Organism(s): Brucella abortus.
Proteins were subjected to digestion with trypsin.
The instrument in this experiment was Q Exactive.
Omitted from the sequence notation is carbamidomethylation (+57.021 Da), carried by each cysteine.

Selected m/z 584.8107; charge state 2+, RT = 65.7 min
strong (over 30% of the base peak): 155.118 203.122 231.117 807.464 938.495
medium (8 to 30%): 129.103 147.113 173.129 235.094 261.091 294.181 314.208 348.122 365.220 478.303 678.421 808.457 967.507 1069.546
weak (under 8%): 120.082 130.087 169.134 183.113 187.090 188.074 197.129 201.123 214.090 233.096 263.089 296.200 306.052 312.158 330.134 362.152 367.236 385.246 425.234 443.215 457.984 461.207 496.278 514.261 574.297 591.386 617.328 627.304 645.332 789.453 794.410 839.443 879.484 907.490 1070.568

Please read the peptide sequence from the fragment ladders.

The neutral mass calculated from the precursor m/z 584.8107 and charge 2+ is 1167.607 Da.

Start at 19.018 (water plus a proton) and follow the y series from the C-terminus:
y1 147.113: +128.095 = K
y2 294.181: +147.068 = F
y3 365.220: +71.039 = A
y4 478.303: +113.083 = L/I
y5 591.386: +113.083 = L/I
y6 678.421: +87.035 = S
y7 807.464: +129.043 = E
y8 938.495: +131.031 = M
y9 1069.546: +131.051 = M
Gap between the last y ion and the whole peptide (MH+): 99.07 = V

For the matched peptide, VMMESLLAFK, the calculated mass is 1167.603 Da. The masses do not tell L from I, so that choice is not read from the ladders.

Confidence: 0.99
Ions assigned: 203.122 (a2) | 938.495 (y8) | 807.464 (y7) | 231.117 (b2) | 678.421 (y6) | 365.220 (y3) | 173.129 (int SL-CO) | 294.181 (y2) | 1069.546 (y9) | 478.303 (y4) | 147.113 (y1) | 261.091 (int ME) | 348.122 (int MES) | 235.094 (int MM-CO) | 129.103 (y1-H2O) | 314.208 (int SLL) | 591.386 (y5) | 130.087 (y1-NH3) | 233.096 (int ME-CO) | 201.123 (int SL) | 385.246 (int SLLA) | 263.089 (int MM) | 789.453 (y7-H2O) | 461.207 (int MESL) | 296.200 (y5(2+)) | 120.082 (Imm-F) | 183.113 (int SL-H2O)